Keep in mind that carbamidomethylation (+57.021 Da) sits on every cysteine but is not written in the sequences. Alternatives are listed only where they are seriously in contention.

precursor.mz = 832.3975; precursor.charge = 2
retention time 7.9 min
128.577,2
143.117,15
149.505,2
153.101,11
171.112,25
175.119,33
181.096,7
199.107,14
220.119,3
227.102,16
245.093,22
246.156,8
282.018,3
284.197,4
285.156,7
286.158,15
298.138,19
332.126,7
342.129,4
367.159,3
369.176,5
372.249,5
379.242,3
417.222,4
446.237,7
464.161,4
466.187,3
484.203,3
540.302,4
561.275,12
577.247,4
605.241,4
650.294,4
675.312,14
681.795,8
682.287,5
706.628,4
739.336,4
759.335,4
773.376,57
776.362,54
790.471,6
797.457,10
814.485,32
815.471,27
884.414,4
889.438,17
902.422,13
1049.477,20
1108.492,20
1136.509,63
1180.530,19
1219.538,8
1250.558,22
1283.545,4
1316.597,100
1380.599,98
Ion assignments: 175.119 [y1 +R], 417.222 [y4 +GAN], 561.275 [y6 +GS], 675.312 [y7 +N], 776.362 [y8 +T], 889.438 [y9 +I], 1049.477 [y10 +C], 1136.509 [y11 +S], 1283.545 [y12 +M[Oxidation]], 1380.599 [y13 +P], 171.112 [b2 +AV], 284.197 [b3 +I], 759.335 [y8-NH3], 1316.597 [y13-CH4SO], 681.795 [y13-H2O++], 682.287 [y13-NH3++], 153.101 [b2-H2O], 143.117 [a2], 245.093 [int(PM[Oxidation])], 332.126 [int(PM[Oxidation]S)], 605.241 [int(PM[Oxidation]SCI)]
Best candidate: AVIPM[Oxidation]SCITNGSGANR (confidence 99%)
Modifications: oxidation on M5
Formula: C66H114N22O24S2
Monoisotopic mass: 1662.7818 Da
Intensity explained: 58%
Bond coverage: 11 of 15
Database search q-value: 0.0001
Observed mass: 1662.780 Da

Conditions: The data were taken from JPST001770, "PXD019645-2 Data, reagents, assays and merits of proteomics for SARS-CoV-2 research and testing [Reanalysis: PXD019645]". Cleavage enzyme: trypsin. The peptides were measured on Orbitrap Fusion Lumos.